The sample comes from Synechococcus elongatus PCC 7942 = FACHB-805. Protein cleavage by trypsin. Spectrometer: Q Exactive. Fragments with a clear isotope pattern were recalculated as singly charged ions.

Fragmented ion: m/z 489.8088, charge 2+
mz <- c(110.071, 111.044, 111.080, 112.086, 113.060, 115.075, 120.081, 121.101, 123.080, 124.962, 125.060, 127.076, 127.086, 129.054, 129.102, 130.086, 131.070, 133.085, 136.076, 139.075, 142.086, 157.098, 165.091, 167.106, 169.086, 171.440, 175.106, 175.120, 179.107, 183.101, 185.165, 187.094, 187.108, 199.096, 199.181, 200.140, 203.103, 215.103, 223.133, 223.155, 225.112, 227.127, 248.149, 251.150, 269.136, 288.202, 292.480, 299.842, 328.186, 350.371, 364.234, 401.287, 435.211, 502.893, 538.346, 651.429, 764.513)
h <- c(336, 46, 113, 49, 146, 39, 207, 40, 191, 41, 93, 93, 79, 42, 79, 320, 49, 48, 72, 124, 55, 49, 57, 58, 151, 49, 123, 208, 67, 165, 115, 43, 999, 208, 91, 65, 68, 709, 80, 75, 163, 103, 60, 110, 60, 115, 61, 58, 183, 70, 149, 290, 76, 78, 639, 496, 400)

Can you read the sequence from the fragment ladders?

Precursor m/z = 489.8088, charge = 2+, neutral mass = 977.603 Da.

y fragments, read from the C-terminus, starting with one water and one proton (19.018):
y1 175.120: +156.102 = R
y2 288.202: +113.082 = L/I
y3 401.287: +113.085 = L/I
y4 538.346: +137.059 = H
y5 651.429: +113.083 = L/I
y6 764.513: +113.084 = L/I
What remains between the final y ion and the whole peptide (MH+)? 214.10 = a gap (could be D + V, in either order)

Reading the b ions from the N-terminus, with a proton (1.007) as the start:
b2 215.103: +214.096 = a gap (could be D + V, in either order)
b3 328.186: +113.083 = L/I

So far the sequence reads [gap 214.096]LLHLLR, with masses in place of the unread parts. Any L could be I.

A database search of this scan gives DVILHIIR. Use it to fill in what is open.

214.096 Da is DV, whose residues add up to 214.095.
The whole peptide comes to 977.602 Da, against 977.603 measured.

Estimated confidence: 0.99
Ion assignments:
imm H: 110.07
imm R-NH3: 112.09
y1: 175.12
a2: 187.11
b2: 215.10
internal LH-CO: 223.16
internal LH: 251.15
y2: 288.20
b3: 328.19
internal ILH: 364.23
y3: 401.29
y4: 538.35
y5: 651.43
y6: 764.51